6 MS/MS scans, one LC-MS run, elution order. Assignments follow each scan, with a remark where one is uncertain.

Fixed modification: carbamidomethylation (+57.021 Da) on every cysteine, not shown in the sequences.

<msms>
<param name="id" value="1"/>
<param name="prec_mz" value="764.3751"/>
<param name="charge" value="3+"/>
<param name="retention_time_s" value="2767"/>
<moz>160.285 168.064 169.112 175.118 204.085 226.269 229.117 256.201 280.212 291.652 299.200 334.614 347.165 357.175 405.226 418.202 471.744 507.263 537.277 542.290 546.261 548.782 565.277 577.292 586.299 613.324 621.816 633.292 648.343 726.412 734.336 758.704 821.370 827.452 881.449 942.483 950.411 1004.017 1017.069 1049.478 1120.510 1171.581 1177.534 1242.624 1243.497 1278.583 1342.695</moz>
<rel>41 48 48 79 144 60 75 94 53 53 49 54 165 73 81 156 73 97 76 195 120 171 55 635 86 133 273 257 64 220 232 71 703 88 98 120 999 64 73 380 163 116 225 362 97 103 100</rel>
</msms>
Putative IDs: no reliable match

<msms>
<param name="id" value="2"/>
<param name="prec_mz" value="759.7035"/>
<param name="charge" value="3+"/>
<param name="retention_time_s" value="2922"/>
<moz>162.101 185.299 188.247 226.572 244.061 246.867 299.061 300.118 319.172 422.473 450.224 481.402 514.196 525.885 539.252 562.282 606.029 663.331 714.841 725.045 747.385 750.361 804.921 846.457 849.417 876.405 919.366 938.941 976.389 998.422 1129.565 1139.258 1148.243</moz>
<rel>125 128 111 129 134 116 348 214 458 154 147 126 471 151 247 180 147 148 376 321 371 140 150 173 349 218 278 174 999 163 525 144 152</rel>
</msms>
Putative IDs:
* VHELQGNAPSDPDAVSAEEALK (toss-up)
Annotation:
300.118: int(PSD)
714.841: y(14)++
747.385: y(7)
750.361: y(15)++
846.457: y(8)
849.417: b(8)
1129.565: y(11)

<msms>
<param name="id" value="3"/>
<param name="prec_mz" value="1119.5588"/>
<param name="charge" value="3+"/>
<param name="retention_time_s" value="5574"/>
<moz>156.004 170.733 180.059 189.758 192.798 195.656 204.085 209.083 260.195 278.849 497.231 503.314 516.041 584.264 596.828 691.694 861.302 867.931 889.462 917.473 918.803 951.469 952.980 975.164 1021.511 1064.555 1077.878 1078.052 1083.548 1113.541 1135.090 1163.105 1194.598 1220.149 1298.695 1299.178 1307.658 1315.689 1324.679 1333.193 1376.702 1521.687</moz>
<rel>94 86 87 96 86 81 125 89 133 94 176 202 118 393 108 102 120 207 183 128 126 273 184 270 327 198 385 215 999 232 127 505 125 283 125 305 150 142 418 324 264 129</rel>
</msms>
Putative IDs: no confident match

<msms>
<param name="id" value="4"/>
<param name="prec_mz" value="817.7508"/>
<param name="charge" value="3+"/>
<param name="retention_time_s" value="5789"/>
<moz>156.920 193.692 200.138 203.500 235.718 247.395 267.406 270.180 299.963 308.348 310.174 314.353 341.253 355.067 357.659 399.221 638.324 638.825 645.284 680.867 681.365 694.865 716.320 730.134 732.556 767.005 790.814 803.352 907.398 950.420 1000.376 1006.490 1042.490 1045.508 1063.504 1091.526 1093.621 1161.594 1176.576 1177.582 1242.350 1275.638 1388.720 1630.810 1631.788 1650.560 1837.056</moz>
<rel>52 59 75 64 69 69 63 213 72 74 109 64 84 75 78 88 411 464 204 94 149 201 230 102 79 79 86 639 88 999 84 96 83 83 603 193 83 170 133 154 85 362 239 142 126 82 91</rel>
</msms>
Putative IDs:
* VGLVEWHPTAANILFSAGYDYK (very likely)
Annotation:
270.180: b(3)
310.174: y(2)
399.221: int(GLVE)
638.324: b(12)++
638.825: b(12)++ isotope
645.284: y(5)
694.865: b(13)++
716.320: y(6)
803.352: y(7)
950.420: y(8)
1063.504: y(9)
1091.526: y(19)++
1161.594: b(11)
1176.576: y(10)
1177.582: y(10) isotope
1275.638: b(12)
1388.720: b(13)
1630.810: y(15)

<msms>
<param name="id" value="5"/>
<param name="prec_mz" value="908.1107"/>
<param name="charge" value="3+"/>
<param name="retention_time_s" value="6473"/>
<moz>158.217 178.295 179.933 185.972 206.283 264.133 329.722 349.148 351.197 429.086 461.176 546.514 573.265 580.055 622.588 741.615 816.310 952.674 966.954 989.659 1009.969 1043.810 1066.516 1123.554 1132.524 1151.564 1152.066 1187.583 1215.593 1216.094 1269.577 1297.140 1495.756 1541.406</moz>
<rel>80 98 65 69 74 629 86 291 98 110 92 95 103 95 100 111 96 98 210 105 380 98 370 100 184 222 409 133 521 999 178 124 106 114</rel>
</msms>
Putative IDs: not identified

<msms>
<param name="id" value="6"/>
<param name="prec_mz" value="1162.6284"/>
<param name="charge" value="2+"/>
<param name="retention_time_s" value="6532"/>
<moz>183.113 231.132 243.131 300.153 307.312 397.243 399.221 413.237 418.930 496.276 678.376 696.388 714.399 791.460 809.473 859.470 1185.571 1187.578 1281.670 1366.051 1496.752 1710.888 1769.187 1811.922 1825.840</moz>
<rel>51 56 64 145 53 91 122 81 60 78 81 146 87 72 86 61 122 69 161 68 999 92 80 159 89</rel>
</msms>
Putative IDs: unknown
Some peaks fit a peptide that may have been co-isolated: LGEIVTTIPTIGFNVETVEYK, 2+, precursor 1162.13. Ions: b(3) 300.153, b(4) 413.237, b(7) 714.399, y(10) 1185.571, y(15) 1710.888

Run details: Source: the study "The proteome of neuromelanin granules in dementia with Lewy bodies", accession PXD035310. The sample derives from Homo sapiens. Exploratory study of the proteome of neuromelanin granules and the surrounding substantia nigra tissue, isolated by laser microdissection from post-mortem brains of dementia with Lewy bodies cases and healthy controls. Global label-free data-dependent proteomics was validated by targeted parallel reaction monitoring. Proteins were cut into peptides with trypsin. Setup: Orbitrap Fusion Lumos, HCD.